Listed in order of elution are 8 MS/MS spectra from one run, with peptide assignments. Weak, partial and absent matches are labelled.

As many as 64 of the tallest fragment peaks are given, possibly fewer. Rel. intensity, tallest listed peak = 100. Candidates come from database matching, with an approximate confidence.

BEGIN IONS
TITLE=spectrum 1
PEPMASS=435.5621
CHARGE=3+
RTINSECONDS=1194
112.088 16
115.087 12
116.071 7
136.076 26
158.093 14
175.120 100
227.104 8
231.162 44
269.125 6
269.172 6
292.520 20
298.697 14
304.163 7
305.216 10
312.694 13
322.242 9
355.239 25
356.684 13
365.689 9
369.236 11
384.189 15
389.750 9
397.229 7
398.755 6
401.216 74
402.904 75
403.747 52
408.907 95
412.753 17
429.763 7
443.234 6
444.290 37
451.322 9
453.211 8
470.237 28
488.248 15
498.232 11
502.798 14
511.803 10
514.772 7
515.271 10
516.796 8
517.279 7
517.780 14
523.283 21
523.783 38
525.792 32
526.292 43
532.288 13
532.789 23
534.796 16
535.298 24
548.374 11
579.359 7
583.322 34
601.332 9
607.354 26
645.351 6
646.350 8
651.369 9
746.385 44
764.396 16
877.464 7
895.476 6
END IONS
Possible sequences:
* (+304.21)-RYLS(+79.97)PER	99%
Fragment annotation: 112.088 (Imm-R-NH3) | 136.076 (Imm-Y) | 158.093 (y1-NH3) | 175.120 (y1) | 227.104 (int(PE)) | 231.162 (b1^2+) | 304.163 (y2) | 305.216 (cleaved tag) | 312.694 (b2^2+) | 369.236 (b3^2+) | 384.189 (y3-NH3) | 401.216 (y3) | 402.904 (precursor-H3PO4^3+) | 403.747 (b4-H3PO4^2+) | 470.237 (y4-H3PO4) | 516.796 (b6-H3PO4^2+) | 583.322 (y5-H3PO4) | 607.354 (b2-NH3) | 746.385 (y6-H3PO4)

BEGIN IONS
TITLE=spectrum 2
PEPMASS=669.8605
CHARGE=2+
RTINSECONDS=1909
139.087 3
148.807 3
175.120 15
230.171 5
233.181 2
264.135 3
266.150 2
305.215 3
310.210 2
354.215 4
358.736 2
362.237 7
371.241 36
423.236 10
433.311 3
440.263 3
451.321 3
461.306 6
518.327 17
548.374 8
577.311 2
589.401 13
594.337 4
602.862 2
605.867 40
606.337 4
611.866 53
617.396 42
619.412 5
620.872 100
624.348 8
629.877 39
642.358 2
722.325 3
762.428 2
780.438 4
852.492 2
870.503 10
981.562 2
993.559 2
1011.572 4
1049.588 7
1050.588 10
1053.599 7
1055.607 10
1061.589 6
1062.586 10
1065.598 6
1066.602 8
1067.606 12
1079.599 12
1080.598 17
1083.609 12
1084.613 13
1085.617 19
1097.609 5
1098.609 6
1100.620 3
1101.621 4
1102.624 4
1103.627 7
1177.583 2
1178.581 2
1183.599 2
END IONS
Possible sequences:
* (+304.21)-GVGVPSS(+79.97)PVR	98%
Fragment annotation: 175.120 (y1) | 305.215 (cleaved tag) | 354.215 (y3-NH3) | 362.237 (b1) | 371.241 (y3) | 433.311 (a2) | 440.263 (y4-H3PO4) | 461.306 (b2) | 518.327 (b3) | 589.401 (a4) | 617.396 (b4) | 620.872 (precursor-H3PO4^2+) | 624.348 (y6-H3PO4) | 722.325 (y6) | 780.438 (y8-H3PO4) | 870.503 (b7-H3PO4)

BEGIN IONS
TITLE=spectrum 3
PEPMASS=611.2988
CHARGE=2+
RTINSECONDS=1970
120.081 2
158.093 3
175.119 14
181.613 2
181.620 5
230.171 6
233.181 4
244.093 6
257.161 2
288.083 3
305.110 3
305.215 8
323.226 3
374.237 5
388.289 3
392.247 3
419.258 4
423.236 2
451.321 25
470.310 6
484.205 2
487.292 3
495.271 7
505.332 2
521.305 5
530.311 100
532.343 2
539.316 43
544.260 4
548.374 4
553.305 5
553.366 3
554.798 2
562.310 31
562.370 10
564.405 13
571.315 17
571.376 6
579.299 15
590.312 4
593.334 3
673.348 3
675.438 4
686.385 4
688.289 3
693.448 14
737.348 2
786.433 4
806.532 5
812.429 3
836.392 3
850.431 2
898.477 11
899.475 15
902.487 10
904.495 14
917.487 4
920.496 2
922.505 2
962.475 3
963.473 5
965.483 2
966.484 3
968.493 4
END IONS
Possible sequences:
* (+304.21)-SS(+79.97)EM(+15.99)LVR	65%
* (+304.21)-S(+79.97)SEM(+15.99)LVR	25%
The fragments leave the site open.
Fragment annotation (top candidate): 158.093 (y1-NH3) | 175.119 (y1) | 257.161 (y2-NH3) | 305.215 (cleaved tag) | 392.247 (b1) | 470.310 (y4-CH4SO) | 562.310 (precursor-H3PO4^2+) | 579.299 (precursor-CH4SO^2+) | 590.312 (b3-H3PO4) | 688.289 (b3) | 737.348 (b4-H3PO4) | 850.431 (b5-H3PO4)

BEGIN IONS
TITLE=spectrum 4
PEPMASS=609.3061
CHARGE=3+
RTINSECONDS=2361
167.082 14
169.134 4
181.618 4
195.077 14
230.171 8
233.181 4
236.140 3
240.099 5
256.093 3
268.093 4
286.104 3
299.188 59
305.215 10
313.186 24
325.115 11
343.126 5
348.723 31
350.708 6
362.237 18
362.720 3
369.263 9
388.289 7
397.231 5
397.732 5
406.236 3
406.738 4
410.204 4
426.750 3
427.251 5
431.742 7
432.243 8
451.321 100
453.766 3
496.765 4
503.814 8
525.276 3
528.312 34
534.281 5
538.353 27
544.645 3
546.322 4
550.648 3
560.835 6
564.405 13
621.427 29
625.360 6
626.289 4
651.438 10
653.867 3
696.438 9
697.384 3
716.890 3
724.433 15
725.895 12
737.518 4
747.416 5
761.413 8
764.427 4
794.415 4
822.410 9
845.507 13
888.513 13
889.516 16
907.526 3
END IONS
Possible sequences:
* (+304.21)-GPS(+79.97)PVSS(+79.97)EGIK(+304.21)	85%
* (+304.21)-GPS(+79.97)PVS(+79.97)SEGIK(+304.21)	10%
The fragments leave the site open.
Fragment annotation (top candidate): 305.215 (cleaved tag) | 362.237 (b1) | 451.321 (y1) | 453.766 (y6-H3PO4^2+) | 528.312 (b3-H3PO4) | 564.405 (y2) | 621.427 (y3) | 625.360 (b4-H3PO4) | 626.289 (b3) | 724.433 (b5-H3PO4) | 794.415 (a5) | 822.410 (b5)

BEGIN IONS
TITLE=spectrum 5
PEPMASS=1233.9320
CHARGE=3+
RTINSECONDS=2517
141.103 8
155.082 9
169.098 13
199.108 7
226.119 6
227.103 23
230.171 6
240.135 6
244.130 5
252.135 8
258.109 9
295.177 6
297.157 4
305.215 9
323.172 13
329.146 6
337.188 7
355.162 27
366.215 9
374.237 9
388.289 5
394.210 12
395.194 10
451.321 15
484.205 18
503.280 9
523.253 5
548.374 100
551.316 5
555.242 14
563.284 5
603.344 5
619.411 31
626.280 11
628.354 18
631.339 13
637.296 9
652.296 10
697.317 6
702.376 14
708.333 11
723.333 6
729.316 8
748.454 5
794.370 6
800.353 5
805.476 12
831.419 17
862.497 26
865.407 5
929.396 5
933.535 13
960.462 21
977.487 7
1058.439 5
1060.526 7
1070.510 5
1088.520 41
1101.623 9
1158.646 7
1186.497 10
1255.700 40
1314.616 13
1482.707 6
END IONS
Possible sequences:
* (+304.21)-S(+79.97)EGAAEEQPEPAPAPEQEAAAPGPAAGGEAPK(+304.21)	99%
Fragment annotation: 141.103 (int(PA-CO)) | 155.082 (int(PG)) | 169.098 (int(PA)) | 199.108 (int(PE-CO)) | 226.119 (int(QP)) | 227.103 (int(PE)) | 240.135 (int(APA)) | 252.135 (int(PGP)) | 258.109 (int(EQ)) | 297.157 (int(AAPG)) | 305.215 (cleaved tag) | 323.172 (int(APGP)) | 329.146 (int(QEA)) | 337.188 (int(PAPA)) | 355.162 (int(EQP)) | 366.215 (y4-NH3^2+) | 394.210 (int(PGPAA)) | 395.194 (int(PEPA)) | 451.321 (y1) | 484.205 (int(EEQP)) | 503.280 (b2-H3PO4) | 523.253 (int(PAPEQ)) | 548.374 (y2) | 551.316 (y9^2+) | 555.242 (int(PEQEA)) | 563.284 (int(PEPAPA)) | 619.411 (y3) | 626.280 (int(PEQEAA)) | 628.354 (y11^2+) | 631.339 (b4-H3PO4) | 652.296 (int(PAPEQE)) | 702.376 (b5-H3PO4) | 729.316 (b4) | 748.454 (y4) | 800.353 (b5) | 805.476 (y5) | 831.419 (b6-H3PO4) | 862.497 (y6) | 929.396 (b6) | 933.535 (y7) | 960.462 (b7-H3PO4) | 1058.439 (b7) | 1088.520 (b8-H3PO4) | 1101.623 (y9) | 1158.646 (y10) | 1186.497 (b8) | 1255.700 (y11) | 1314.616 (b10-H3PO4) | 1482.707 (b12-H3PO4)

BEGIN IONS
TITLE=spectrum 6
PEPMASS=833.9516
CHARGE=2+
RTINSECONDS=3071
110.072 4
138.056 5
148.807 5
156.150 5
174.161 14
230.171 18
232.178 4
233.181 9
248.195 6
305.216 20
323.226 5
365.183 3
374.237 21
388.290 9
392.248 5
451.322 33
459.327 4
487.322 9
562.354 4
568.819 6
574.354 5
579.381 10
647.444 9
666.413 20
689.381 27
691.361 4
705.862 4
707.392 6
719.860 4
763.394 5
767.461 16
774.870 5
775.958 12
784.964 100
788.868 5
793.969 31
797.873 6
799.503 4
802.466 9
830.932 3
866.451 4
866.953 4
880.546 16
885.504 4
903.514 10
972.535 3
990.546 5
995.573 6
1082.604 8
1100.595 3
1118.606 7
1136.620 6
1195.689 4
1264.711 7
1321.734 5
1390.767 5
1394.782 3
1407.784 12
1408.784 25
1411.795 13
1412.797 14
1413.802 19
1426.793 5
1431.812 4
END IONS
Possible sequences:
* (+304.21)-S(+79.97)LSDLTSQK(+304.21)	98%
Fragment annotation: 305.216 (cleaved tag) | 451.322 (y1) | 487.322 (b2-H3PO4) | 562.354 (y2-NH3) | 574.354 (b3-H3PO4) | 579.381 (y2) | 666.413 (y3) | 689.381 (b4-H3PO4) | 767.461 (y4) | 784.964 (precursor-H3PO4^2+) | 802.466 (b5-H3PO4) | 880.546 (y5) | 903.514 (b6-H3PO4) | 990.546 (b7-H3PO4) | 995.573 (y6) | 1082.604 (y7) | 1118.606 (b8-H3PO4) | 1195.689 (y8)

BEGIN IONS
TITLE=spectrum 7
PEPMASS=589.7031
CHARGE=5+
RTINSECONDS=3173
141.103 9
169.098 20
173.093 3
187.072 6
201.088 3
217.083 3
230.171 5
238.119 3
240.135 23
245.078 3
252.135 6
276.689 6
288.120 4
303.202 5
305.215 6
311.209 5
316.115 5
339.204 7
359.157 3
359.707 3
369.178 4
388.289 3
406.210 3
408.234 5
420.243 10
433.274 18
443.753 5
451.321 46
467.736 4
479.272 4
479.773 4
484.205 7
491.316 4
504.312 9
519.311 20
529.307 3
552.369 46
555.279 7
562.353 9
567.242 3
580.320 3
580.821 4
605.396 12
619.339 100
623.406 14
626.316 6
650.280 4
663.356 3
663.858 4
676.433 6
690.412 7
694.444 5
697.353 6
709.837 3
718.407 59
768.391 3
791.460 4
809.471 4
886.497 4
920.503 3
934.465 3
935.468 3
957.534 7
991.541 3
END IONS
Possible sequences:
* (+304.21)-QADVPAAVT(+79.97)DAAATTPAAEDAATK(+304.21)	45%
* (+304.21)-QADVPAAVTDAAATT(+79.97)PAAEDAATK(+304.21)	35%
* (+304.21)-QADVPAAVTDAAAT(+79.97)TPAAEDAATK(+304.21)	10%
The fragments leave the site open.
Fragment annotation (top candidate): 141.103 (int(PA-CO)) | 169.098 (int(PA)) | 173.093 (int(AT)) | 187.072 (int(AD)) | 201.088 (int(AE)) | 217.083 (int(ED-CO)) | 240.135 (int(PAA)) | 245.078 (int(ED)) | 276.689 (y2^2+) | 303.202 (y3-H2O^2+) | 305.215 (cleaved tag) | 316.115 (int(AED)) | 339.204 (int(VPAA)) | 359.157 (int(DAAT)) | 369.178 (int(PAAE)) | 433.274 (b1) | 451.321 (y1) | 484.205 (int(PAAED)) | 504.312 (b2) | 552.369 (y2) | 580.320 (y9-H2O^2+) | 580.821 (y9-H2O^2+ 13C) | 605.396 (y3-H2O) | 619.339 (b3) | 623.406 (y3) | 676.433 (y4-H2O) | 690.412 (a4) | 694.444 (y4) | 718.407 (b4) | 791.460 (y5-H2O) | 809.471 (y5) | 886.497 (b6) | 920.503 (y6-H2O) | 957.534 (b7) | 991.541 (y7-H2O)

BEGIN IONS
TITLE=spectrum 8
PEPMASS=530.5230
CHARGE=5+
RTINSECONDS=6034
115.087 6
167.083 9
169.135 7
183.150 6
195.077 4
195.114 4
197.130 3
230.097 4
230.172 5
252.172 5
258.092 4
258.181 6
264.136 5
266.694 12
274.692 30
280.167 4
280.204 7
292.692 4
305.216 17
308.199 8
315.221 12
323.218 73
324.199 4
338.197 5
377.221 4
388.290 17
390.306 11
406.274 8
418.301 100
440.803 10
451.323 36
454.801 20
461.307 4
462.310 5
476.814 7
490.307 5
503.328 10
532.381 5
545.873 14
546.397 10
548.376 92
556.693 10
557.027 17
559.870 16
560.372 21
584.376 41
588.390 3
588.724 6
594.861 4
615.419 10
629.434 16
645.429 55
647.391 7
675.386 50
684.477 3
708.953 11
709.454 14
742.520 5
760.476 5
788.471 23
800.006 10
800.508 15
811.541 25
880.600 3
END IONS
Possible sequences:
* (+304.21)-LPC(+57.02)LPVK(+304.21)LS(+79.97)PPLPPK(+304.21)	99%
Fragment annotation: 169.135 (int(PV-CO)) | 195.114 (int(PP)) | 197.130 (int(PV)) | 230.097 (int(PC(+57.02)-CO)) | 258.092 (int(PC(+57.02))) | 274.692 (y2^2+) | 305.216 (cleaved tag) | 308.199 (int(PPL)) | 323.218 (y3^2+) | 390.306 (a1) | 418.301 (b1) | 451.323 (y1) | 476.814 (y6^2+) | 532.381 (int(VK(+304.21))) | 546.397 (int(K(+304.21)L)) | 548.376 (y2) | 629.434 (int(PVK(+304.21))) | 645.429 (y3) | 647.391 (a3) | 675.386 (b3) | 708.953 (b7^2+) | 709.454 (b7^2+ 13C) | 742.520 (int(LPVK(+304.21))) | 760.476 (a4) | 788.471 (b4) | 800.006 (b9-H3PO4^2+) | 800.508 (b9-H3PO4^2+ 13C)

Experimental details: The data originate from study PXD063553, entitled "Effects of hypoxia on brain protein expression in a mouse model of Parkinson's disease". The analysed material came from Mus musculus. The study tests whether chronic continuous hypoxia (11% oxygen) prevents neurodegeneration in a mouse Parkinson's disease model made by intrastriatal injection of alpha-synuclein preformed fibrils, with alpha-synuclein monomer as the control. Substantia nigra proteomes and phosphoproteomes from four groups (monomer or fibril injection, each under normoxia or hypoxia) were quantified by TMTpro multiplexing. Conditions of this sample: strain: C57BL/6J; material: substantia nigra; extract: phosphopeptide enrichment (Fe-NTA); method: TMTpro multiplex, Orbitrap LC-MS/MS; mixed conditions: alpha-synuclein monomer or preformed fibril injection, normoxia (21% oxygen) or hypoxia (11% oxygen). Peptides were produced with trypsin as the protease. Peptide fragmentation: HCD.